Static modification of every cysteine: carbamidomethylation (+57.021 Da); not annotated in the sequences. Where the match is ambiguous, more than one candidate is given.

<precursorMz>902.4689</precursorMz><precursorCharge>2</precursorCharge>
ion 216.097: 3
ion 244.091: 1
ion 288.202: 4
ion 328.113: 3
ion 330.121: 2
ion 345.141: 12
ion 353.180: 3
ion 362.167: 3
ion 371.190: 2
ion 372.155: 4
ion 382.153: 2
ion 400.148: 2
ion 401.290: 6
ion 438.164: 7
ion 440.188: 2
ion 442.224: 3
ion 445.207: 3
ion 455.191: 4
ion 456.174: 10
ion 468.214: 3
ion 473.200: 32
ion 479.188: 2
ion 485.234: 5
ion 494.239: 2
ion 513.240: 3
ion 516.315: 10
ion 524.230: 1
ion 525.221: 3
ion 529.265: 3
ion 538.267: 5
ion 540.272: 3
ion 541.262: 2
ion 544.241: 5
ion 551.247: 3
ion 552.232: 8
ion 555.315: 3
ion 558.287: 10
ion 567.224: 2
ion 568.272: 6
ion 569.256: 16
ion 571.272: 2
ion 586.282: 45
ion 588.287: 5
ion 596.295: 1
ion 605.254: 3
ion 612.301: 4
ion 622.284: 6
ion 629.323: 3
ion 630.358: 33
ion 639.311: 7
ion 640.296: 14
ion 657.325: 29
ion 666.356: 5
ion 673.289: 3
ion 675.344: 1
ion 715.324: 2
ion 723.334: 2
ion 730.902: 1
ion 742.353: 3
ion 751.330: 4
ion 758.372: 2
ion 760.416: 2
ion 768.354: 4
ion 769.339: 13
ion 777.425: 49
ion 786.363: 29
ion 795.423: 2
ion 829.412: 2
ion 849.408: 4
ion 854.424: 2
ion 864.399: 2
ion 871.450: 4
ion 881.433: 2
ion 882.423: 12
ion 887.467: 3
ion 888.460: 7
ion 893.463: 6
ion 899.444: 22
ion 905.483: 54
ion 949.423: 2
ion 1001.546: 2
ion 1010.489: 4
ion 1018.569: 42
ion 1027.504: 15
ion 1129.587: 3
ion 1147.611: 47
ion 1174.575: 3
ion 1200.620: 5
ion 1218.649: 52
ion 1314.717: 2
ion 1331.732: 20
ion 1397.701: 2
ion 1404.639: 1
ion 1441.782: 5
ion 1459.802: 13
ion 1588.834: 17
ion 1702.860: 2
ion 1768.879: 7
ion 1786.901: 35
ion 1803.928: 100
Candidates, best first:
- TNEQLAELQFNDLLR, probability 99%
Formula: C78H126N22O27; Monoisotopic mass: 1802.9163 Da; Observed mass: 1802.923 Da; Stretches of unproven order: T1-N2, L14-R15
Peak labels: 216.10 is b2 | 244.09 is internal-NE | 288.20 is y2 | 328.11 is b3-17 | 345.14 is b3 | 353.18 is internal-EQL-18 | 371.19 is internal-EQL | 401.29 is y3 | 445.21 is a4 | 455.19 is b4-18 | 456.17 is b4-17 | 473.20 is b4 | 485.23 is internal-NEQL | 516.32 is y4 | 558.29 is a5 | 568.27 is b5-18 | 569.26 is b5-17 | 586.28 is b5 | 629.32 is a6 | 630.36 is y5 | 639.31 is b6-18 | 640.30 is b6-17 | 657.33 is b6 | 758.37 is a7 | 768.35 is b7-18 | 769.34 is b7-17 | 777.43 is y6 | 786.36 is b7 | 871.45 is a8 | 881.43 is b8-18 | 882.42 is b8-17 | 887.47 is y7-18 | 888.46 is y7-17 | 893.46 is prec-18^2 | 899.44 is b8 | 905.48 is y7 | 1001.55 is y8-17 | 1010.49 is b9-17 | 1018.57 is y8 | 1027.50 is b9 | 1147.61 is y9 | 1174.58 is b10 | 1218.65 is y10 | 1314.72 is y11-17 | 1331.73 is y11 | 1441.78 is y12-18 | 1459.80 is y12 | 1588.83 is y13 | 1803.93 is prec

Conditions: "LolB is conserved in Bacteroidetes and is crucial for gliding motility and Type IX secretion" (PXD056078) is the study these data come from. This one is from Flavobacterium johnsoniae. Proteolytic enzyme: trypsin. Instrument used: timsTOF Pro.